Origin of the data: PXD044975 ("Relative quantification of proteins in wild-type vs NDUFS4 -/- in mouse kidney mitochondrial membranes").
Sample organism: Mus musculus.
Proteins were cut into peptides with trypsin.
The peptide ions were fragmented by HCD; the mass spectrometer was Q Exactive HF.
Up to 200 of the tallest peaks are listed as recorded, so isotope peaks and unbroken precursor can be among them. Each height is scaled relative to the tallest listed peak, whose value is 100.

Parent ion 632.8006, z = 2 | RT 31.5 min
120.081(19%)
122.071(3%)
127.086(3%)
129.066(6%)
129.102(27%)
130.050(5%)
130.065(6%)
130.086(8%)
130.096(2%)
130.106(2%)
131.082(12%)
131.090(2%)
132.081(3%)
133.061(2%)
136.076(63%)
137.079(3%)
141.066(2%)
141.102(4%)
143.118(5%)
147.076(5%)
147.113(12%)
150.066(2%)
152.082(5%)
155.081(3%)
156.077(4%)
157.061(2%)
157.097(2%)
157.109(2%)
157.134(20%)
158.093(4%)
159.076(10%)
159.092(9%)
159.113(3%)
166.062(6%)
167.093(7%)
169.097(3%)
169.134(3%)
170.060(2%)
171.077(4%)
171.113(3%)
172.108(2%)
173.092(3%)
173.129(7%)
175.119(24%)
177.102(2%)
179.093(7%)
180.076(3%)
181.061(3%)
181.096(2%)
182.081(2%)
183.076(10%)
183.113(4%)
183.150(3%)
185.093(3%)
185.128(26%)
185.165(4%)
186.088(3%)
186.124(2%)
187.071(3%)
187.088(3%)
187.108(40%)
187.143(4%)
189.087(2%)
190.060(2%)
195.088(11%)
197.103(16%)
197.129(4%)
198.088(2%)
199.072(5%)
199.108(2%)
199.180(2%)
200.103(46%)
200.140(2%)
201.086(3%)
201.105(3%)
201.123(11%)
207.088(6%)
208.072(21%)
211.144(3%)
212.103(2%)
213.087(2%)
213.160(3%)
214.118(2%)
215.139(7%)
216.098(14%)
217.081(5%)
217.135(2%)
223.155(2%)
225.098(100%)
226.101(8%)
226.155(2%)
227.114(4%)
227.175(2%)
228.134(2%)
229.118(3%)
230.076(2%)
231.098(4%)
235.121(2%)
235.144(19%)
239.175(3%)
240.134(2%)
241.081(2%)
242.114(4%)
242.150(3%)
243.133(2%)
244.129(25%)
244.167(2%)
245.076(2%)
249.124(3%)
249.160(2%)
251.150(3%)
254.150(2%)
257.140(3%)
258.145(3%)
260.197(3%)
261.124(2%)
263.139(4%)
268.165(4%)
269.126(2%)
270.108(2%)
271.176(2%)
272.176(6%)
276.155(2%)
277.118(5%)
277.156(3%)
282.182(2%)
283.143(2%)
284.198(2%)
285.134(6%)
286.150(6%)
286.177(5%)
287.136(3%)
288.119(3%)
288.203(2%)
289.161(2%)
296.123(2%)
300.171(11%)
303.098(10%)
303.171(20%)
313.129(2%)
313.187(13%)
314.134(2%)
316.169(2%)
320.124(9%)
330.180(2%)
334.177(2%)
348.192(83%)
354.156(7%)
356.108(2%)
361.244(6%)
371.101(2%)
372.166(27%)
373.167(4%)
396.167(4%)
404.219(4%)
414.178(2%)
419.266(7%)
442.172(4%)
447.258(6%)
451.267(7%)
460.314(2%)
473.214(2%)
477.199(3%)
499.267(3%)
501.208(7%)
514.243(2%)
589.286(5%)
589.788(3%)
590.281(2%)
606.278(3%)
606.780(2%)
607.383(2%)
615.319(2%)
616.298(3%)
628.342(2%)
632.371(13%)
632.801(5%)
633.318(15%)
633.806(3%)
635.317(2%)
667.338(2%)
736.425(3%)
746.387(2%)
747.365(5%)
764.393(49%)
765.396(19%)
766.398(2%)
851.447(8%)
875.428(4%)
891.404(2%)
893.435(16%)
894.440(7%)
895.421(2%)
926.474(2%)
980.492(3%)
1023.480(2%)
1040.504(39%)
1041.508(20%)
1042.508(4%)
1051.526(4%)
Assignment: SHFEPSEYIR (99%)
Chemical formula: C57H81N15O18
Monoisotopic mass: 1263.5884 Da
Mass error: -1.4 ppm
Explained intensity: 36%
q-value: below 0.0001
Peptide ends: one end was not made by the enzyme
Order taken from the database: S6-E7
Assigned peaks:
120.081 imm(F)
136.076 imm(Y)
137.079 imm(Y) M+1
157.109 y1-H2O
158.093 y1-NH3
175.119 y1
197.103 a2
207.088 b2-H2O
225.098 b2
226.101 b2 M+1
271.176 y2-NH3
288.203 y2
296.123 internal EPS-H2O
314.134 internal EPS
334.177 y5^2
354.156 b3-H2O
372.166 b3
373.167 b3 M+1
396.167 internal HFE-H2O
414.178 internal HFE
451.267 y3
473.214 a4
477.199 internal PSEY
501.208 b4
589.286 y9^2
589.788 y9^2 M+1
590.281 internal PSEYI
632.801 precursor^2
667.338 y5
746.387 y6-H2O
747.365 y6-NH3
764.393 y6
765.396 y6 M+1
766.398 y6 M+2
875.428 y7-H2O
893.435 y7
894.440 y7 M+1
1023.480 y8-NH3
1040.504 y8
1041.508 y8 M+1
1042.508 y8 M+2